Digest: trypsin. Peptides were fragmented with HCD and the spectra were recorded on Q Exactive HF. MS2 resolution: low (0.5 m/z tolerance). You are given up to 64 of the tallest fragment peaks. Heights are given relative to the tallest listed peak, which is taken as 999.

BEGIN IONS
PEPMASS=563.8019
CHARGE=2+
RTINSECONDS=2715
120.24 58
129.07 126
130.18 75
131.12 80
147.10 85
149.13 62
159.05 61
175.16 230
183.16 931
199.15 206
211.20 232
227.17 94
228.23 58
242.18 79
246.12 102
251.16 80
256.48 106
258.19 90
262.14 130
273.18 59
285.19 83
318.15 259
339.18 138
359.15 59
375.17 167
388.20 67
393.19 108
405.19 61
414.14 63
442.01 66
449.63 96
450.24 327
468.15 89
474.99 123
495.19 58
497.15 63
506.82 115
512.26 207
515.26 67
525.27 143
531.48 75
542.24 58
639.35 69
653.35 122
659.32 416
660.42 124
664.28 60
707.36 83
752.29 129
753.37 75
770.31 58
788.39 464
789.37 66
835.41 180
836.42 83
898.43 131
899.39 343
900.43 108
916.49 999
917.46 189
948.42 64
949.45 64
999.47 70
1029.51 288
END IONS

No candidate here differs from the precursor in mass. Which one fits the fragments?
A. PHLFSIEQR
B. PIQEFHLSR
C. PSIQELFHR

It's B: PIQEFHLSR. Match counts for b and y ions: 5 for A, 14 for B and 3 for C.

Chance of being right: 99%
Peak annotations:
  175.16 y1
  183.16 a2
  211.20 b2
  262.14 y2
  339.18 b3
  375.17 y3
  450.24 b4-H2O
  468.15 b4
  495.19 y4-NH3
  512.26 y4
  515.26 y8++
  659.32 y5
  660.42 y5 M+1
  752.29 b6
  753.37 b6 M+1
  770.31 y6-H2O
  788.39 y6
  789.37 y6 M+1
  898.43 y7-H2O
  899.39 y7-NH3
  900.43 y7-NH3 M+1
  916.49 y7
  917.46 y7 M+1
  1029.51 y8